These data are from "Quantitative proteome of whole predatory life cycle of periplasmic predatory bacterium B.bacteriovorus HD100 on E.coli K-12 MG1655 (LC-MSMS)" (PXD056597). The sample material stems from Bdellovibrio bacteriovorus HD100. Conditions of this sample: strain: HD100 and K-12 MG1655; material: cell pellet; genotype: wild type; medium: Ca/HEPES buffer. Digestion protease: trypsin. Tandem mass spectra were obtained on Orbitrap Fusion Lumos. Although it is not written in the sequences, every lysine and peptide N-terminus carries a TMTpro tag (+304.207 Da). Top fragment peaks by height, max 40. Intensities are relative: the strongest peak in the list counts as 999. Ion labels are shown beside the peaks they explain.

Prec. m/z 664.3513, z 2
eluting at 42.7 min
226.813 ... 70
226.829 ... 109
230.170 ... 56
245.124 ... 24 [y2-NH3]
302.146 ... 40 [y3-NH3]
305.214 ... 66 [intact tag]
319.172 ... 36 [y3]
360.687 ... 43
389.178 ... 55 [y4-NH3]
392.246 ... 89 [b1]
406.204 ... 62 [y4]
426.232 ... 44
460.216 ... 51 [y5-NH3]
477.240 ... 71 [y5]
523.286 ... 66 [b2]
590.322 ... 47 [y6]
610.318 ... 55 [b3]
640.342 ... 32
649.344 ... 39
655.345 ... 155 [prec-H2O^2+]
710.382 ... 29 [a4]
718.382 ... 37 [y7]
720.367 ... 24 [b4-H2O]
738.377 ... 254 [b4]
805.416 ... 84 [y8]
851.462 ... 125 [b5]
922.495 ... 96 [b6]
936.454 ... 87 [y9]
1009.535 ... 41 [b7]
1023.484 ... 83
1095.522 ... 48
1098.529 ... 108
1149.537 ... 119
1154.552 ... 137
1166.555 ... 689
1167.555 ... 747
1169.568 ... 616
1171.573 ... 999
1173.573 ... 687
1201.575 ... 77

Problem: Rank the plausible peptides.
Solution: SMSQLASGSR
Estimated probability: 0.99
Alternatives: none

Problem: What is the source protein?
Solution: Flagellin (B9G79_15385, A0A1Z3NBM8), residues 28 to 37 (other genes whose proteins hold it: 1).

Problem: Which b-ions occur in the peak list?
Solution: b1, b2, b3, b4, b5, b6 and b7.

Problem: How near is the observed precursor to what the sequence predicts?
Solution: The mass error is -0.4 ppm, as the calculated m/z is 664.3516.

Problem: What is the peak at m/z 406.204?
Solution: The ion y4 accounts for m/z 406.204: the last 4 residues (SGSR), charge 1+.